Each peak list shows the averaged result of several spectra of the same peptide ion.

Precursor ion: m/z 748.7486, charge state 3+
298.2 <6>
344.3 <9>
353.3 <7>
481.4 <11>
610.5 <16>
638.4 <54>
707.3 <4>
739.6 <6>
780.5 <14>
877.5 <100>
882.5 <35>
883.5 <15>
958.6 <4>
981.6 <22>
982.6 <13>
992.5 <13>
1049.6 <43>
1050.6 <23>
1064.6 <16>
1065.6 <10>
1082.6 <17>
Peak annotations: 353.3 (y3 +SL(+6)K), 481.4 (y4 +Q), 610.5 (y5 +E), 780.5 (y7 +GI), 877.5 (y8 +P), 992.5 (y9 +D), 882.5 (b17++), 298.2 (b3-NH3), 958.6 (b9-NH3), 1049.6 (y10 or b20++)
Best candidate: KEGAFVPFVTL(+6)GDPGIEQSL(+6)K
ID confidence: highly likely
Elemental formula: C91[13C]12H162N24O31; Taxon: Escherichia coli; Order not fixed by the main ion series: K1-G12, G15-I16, S19-K21

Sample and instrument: The sample analysed here came from Escherichia coli. The experiment used HCD for fragmentation. Fragment tolerance: 0.5 m/z.